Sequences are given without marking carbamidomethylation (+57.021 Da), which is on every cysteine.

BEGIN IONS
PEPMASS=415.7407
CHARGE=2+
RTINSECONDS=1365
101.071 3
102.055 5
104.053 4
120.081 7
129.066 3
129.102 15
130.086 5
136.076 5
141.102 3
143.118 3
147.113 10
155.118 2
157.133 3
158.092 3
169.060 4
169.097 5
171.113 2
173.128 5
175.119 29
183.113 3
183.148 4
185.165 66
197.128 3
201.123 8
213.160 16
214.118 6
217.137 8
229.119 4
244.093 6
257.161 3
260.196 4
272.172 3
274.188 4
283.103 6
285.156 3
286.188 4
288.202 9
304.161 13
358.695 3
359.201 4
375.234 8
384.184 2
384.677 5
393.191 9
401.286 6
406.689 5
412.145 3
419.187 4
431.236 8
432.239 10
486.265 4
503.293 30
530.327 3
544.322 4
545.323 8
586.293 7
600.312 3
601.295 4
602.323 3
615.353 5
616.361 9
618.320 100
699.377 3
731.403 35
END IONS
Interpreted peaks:
175.12: y1 +R
274.19: y2 +V
375.23: y3 +T
503.29: y4 +Q
618.32: y5 +D
731.40: y6 +L
213.16: b2 +VL
158.09: y1-17
257.16: y2-17
486.27: y4-17
600.31: y5-18
601.30: y5-17
185.17: a2
173.13: int(TV-28)
183.11: int(TV-18)
201.12: int(TV)
229.12: int(LD)
244.09: int(DQ)
101.07: imm Q
Sequence: VLDQTVR
Estimated probability: 99%
Formula: C35H63N11O12
Bonds covered: 6 of 6
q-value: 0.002
From protein: ENTH domain-containing protein (Mp_6g02740, A0AAF6BMV9)
Precursor neutral mass: 829.467 Da
Order not shown by the fragments: none

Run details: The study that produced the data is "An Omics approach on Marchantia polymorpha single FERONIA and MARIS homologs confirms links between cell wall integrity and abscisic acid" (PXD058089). The sample analysed here came from Marchantia polymorpha. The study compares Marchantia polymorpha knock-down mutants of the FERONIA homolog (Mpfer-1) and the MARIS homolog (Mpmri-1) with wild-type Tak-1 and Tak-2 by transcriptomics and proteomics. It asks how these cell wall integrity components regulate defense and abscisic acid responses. Enzyme: trypsin. Spectra were recorded on Q Exactive Plus using HCD fragmentation.